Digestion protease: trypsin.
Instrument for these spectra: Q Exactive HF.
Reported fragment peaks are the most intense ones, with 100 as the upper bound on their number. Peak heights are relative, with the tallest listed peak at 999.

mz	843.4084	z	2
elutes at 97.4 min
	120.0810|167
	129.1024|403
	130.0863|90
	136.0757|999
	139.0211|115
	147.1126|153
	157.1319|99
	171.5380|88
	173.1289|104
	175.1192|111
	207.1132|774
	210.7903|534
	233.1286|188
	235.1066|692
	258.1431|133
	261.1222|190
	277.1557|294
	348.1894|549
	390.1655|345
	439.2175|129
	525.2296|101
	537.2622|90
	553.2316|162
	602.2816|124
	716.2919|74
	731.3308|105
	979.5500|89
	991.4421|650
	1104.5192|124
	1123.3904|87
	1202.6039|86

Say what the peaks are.
147.1126,y1
439.2175,y3
602.2816,y4
731.3308,y5
991.4421,y7
1104.5192,y8
235.1066,b2
348.1894,b3
129.1024,y1-H2O
130.0863,y1-NH3
258.1431,y2-H2O
207.1132,a2
233.1286,internal-PY-CO
261.1222,internal-PY
277.1557,internal-YL
390.1655,internal-PYE
553.2316,internal-PYEY
716.2919,internal-PYEYY
136.0757,imm. Y

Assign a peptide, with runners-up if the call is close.
AYLYAIPYEYYEK (0.99)

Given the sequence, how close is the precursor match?
The calculated m/z comes out at 843.4085, for an error of -0.1 ppm.

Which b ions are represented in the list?
b2 and b3.

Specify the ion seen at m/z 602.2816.
For m/z 602.2816, the assignment is y4: the last 4 residues (YYEK), charge 1+.

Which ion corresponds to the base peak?
What appears at m/z 136.0757 is imm. Y, namely the immonium ion of tyrosine.